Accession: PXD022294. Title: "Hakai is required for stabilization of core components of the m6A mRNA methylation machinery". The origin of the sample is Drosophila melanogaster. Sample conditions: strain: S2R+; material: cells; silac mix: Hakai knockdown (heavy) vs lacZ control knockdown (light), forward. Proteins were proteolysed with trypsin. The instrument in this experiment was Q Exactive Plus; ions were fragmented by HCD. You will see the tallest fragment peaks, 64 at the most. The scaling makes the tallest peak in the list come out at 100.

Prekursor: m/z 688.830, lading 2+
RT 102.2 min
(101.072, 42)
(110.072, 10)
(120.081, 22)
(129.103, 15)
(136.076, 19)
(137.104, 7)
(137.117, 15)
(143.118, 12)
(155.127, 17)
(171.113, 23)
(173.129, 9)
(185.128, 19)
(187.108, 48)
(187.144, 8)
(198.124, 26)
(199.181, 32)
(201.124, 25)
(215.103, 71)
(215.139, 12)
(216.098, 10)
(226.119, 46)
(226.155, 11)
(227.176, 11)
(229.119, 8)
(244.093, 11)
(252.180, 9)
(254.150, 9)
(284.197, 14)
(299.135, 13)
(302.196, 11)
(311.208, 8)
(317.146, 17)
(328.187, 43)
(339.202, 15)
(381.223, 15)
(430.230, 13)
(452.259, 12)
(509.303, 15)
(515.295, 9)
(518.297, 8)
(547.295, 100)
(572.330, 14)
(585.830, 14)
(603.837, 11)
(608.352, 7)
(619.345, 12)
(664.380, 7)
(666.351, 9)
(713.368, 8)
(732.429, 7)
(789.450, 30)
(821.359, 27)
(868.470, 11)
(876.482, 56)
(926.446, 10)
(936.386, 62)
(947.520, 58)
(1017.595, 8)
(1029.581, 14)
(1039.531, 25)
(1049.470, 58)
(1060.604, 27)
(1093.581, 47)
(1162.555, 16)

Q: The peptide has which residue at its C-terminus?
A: Lysine, symbol K.

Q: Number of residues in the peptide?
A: Residues: 12.

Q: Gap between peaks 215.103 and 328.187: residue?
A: For a gap of 113.084, the match is leucine or isoleucine (L/I), with residue mass 113.084.

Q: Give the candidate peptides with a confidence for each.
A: DVIIDGSMEDFK[Label:13C(6)15N(2)] (high)

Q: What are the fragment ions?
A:
y1 +K[Label:13C(6)15N(2)]: 155.127
y2 +F: 302.196
y7: 821.359
y8 +D: 936.386
y9 +I: 1049.470
y10 +I: 1162.555
b2 +DV: 215.103
b3 +I: 328.187
y1-H2O: 137.117
a2: 187.108
Imm-F: 120.081

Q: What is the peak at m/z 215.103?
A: Ion: b2. m/z: 215.103. Corresponds to the first 2 residues (DV), charge 1+.

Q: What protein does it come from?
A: EG:22E5.5 protein (EG:22E5.5, Q7K7B5), residues 591 to 602 (other genes whose proteins hold it: 1).

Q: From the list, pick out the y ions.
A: y1, y2, y7, y8, y9 and y10.